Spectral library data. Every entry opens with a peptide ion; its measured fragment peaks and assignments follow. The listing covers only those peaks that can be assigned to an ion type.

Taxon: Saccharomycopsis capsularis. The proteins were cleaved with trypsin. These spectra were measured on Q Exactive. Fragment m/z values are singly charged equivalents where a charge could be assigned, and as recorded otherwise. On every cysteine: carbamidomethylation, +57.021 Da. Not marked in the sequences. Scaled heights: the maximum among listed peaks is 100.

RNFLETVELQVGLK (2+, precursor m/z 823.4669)
101.071:5 <imm(Q)> | 102.055:2 <imm(E)> | 120.081:7 <imm(F)> | 129.102:16 <y1-H2O> | 130.086:12 <y1-NH3>
143.117:4 <GL-CO internal> | 147.112:18 <y1> | 157.097:1 <VG internal> | 171.112:3 <GL internal> | 173.128:1 <TV-CO internal>
183.112:1 <TV-H2O internal> | 200.138:2 <QV-CO internal> | 201.123:2 <TV internal> | 228.134:3 <QV internal> | 242.149:4 <LQ internal>
242.187:1 <y2-H2O> | 260.196:5 <y2> | 285.156:1 <QVG internal> | 317.217:16 <y3> | 416.285:11 <y4>
527.316:2 <y5-NH3> | 531.303:1 <b4> | 544.346:2 <y5> | 657.429:2 <y6> | 660.343:6 <b5>
743.380:2 <b6-H2O> | 761.392:5 <b6> | 842.447:4 <b7-H2O> | 860.460:9 <b7> | 961.506:2 <a8>
989.500:27 <b8> | 1102.589:11 <b9> | 1202.646:3 <a10> | 1230.644:13 <b10> | 1301.720:2 <a11>
1302.735:3 <a11 iso1> | 1329.722:1 <b11> | 1386.725:7 <b12> | 1471.812:3 <y13-H2O> | 1499.812:1 <b13>
1645.920:100 <prec>
Confidence: 99%

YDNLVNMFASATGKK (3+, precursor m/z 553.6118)
104.053:17 <imm(M)> | 120.081:77 <imm(F)> | 129.102:38 <y1-H2O> | 130.086:5 <y1-NH3> | 136.075:100 <imm(Y)>
147.113:14 <y1> | 159.077:4 <AS internal> | 185.164:6 <LV-CO internal> | 186.123:13 <GK internal> | 200.139:15 <NL-CO internal>
213.159:3 <LV internal> | 214.119:7 <VN internal> | 219.113:4 <FA internal> | 228.133:12 <NL internal> | 230.077:18 <DN internal>
251.100:12 <a2> | 275.208:5 <y2> | 279.096:12 <b2> | 287.171:8 <y6-H2O++> | 327.203:4 <NLV internal>
332.228:8 <y3> | 343.160:10 <DNL internal> | 393.137:15 <b3> | 433.275:12 <y4> | 504.312:7 <y5>
506.225:6 <b4> | 591.343:24 <y6> | 644.370:4 <y7-H2O> | 662.382:34 <y7> | 809.447:21 <y8>
940.483:8 <y9> | 1054.530:11 <y10>
Confidence: 99%